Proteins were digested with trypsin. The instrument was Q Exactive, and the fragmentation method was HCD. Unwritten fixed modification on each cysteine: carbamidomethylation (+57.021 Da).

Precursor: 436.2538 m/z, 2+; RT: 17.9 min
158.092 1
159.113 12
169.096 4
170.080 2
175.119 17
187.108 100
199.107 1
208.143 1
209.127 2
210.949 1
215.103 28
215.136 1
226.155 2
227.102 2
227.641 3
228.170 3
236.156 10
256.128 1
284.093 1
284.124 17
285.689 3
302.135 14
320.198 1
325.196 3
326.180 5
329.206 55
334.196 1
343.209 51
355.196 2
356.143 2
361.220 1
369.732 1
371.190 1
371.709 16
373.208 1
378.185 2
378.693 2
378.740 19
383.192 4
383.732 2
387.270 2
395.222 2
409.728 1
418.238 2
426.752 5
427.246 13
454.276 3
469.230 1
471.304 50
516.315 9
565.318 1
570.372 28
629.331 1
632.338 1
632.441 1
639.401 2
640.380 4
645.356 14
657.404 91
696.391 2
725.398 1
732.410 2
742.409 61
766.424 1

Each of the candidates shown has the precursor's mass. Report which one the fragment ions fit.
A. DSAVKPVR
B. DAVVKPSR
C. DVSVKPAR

C, peptide DVSVKPAR.

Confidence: firm
What each peak is: 175.119 is y1; 343.209 is y3; 471.304 is y4; 236.156 is y4^2+; 570.372 is y5; 285.689 is y5^2+; 657.404 is y6; 329.206 is y6^2+; 378.740 is y7^2+; 215.103 is b2; 302.135 is b3; 158.092 is y1-NH3; 325.196 is y3-H2O; 326.180 is y3-NH3; 454.276 is y4-NH3; 227.641 is y4-NH3^2+; 640.380 is y6-NH3; 320.198 is y6-H2O^2+; 369.732 is y7-H2O^2+; 284.124 is b3-H2O; 383.192 is b4-H2O; 187.108 is a2; 427.246 is prec-H2O^2+; 169.096 is internal PA; 228.170 is internal VK
Probable co-eluting peptide: KPEEIVR (2+, m/z 435.76): 226.155 is b2; 355.196 is b3; 387.270 is y3; 516.315 is y4; 645.356 is y5; 696.391 is b6; 742.409 is y6